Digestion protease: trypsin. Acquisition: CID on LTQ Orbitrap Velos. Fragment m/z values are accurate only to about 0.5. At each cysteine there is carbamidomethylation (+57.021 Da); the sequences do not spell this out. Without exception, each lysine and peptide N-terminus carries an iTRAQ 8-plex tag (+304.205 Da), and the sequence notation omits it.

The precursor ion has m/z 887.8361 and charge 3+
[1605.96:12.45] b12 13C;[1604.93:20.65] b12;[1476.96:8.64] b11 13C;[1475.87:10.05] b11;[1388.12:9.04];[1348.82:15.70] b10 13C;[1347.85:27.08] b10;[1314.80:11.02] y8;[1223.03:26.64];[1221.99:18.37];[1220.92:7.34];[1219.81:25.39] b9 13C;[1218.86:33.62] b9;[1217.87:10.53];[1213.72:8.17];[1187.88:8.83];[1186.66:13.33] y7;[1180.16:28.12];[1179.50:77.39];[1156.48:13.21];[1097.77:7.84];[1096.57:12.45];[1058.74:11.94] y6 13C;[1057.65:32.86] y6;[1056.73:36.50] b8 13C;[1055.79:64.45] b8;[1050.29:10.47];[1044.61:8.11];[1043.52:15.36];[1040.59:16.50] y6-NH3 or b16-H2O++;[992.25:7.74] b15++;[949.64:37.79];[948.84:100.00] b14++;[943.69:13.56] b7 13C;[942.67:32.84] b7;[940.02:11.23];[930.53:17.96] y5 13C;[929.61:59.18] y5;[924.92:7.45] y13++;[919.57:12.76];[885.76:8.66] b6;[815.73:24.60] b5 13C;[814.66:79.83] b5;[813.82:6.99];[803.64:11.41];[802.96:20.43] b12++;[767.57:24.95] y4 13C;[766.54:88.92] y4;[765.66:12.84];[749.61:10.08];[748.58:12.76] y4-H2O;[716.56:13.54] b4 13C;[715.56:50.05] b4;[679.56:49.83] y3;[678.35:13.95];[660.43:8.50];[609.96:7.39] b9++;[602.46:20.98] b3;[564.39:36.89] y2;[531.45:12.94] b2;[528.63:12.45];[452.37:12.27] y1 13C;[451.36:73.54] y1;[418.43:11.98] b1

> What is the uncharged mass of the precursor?
Evaluating 3 × (m/z − 1.00728) gives 2660.486 Da.

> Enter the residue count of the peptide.
Peptide length = 18 residues.

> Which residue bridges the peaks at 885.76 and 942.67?
Spacing 56.91 -> glycine (G), residue mass 57.02.

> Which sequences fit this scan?
LLAIVAGLYEQEQYSDLK
P(correct): 99%
Also possible: none close

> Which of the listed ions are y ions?
y1, y2, y3, y4, y5, y6, y7, y8 and y13.

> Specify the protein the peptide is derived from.
Ankyrin repeat and FYVE domain containing 1 (Ankfy1, A0A8I5Y6Q8, Rattus norvegicus), residues 64 to 81.